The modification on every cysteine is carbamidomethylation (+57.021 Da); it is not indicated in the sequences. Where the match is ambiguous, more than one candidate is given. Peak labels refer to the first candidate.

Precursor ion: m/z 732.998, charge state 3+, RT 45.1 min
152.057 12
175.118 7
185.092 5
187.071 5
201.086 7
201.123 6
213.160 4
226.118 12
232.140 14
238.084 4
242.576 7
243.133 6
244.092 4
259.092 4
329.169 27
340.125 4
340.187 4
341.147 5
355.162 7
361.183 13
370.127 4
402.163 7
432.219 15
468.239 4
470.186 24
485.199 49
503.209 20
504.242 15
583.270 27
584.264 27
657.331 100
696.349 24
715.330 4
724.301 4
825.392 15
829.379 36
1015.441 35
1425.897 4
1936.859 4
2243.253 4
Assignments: y6 at 657.331 | y8 at 829.379 | y10 at 1015.441 | b5 at 583.270 | y6++ at 329.169 | b4 at 470.186 | b6 at 696.349 | y4 at 432.219 | b7 at 825.392 | y2 at 232.140 | y3 at 361.183 | internal-PQ at 226.118 | internal-AE at 201.086 | y1 at 175.118 | internal-PQE at 355.162 | internal-EL at 243.133 | b3 at 341.147 | internal-EG at 187.071 | a2 at 185.092 | internal-EGG at 244.092
Possible sequences: {"DPQELLEGGNQGEGDPQAEGR isolated at M+1": "fairly high, 90%"}
PTMs: none
Molecular formula: C88H138N28O38
Monoisotopic mass: 2194.9727 Da
Bonds covered: 12 of 20
Organism: Homo sapiens

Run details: The analysed material came from Homo sapiens. Sample conditions: run type: fraction series; material: primary fibroblasts, quiescent; genotype: mixed 1:1: Atg5 knockout and wild type with vector; method: SILAC 13C6 Arg/Lys heavy (wild type) vs light (Atg5-/-), high-pH fractionation, Q Exactive; silac mix: heavy wild type plus vector, light Atg5-/-; fraction: fraction 1. The protease used was trypsin. The technique used to fragment the peptides was HCD.